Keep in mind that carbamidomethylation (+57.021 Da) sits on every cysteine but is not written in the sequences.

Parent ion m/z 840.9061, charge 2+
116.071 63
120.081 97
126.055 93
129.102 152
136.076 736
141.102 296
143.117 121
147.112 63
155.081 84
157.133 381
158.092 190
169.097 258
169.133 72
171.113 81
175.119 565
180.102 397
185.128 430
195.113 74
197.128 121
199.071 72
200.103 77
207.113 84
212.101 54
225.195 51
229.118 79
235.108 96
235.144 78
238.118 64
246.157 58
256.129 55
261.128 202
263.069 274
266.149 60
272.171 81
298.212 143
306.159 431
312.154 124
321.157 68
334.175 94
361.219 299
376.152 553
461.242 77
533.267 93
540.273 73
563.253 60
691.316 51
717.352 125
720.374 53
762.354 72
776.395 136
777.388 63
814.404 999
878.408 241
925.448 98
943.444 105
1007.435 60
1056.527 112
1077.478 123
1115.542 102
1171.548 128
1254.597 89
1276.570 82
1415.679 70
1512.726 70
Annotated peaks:
y1+: 175.12
y2+: 306.16
y6+: 691.32
y7+: 762.35
y9+: 1077.48
y11+: 1276.57
b2+: 171.11
b3+: 334.18
y1-NH3+: 158.09
b11-H2O+: 1171.55
a2+: 143.12
imm(Y): 136.08
Hits: {"GIYAAQWEAQAADMR": "90%"}
PTMs: none | Molecular formula: C73H109N21O23S | Explained intensity: 26% | Bond coverage: 8 of 14 | Residues the ladder does not order: G1-I2, A5-Q6, W7-E8, Q10-D13

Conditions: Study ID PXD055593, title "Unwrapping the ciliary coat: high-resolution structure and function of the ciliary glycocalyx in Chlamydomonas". Biological source: Chlamydomonas reinhardtii. Sample details: strain: M32; genotype: wild type; material: isolated cilia. Digestion protease: trypsin. Setup: Q Exactive HF, HCD.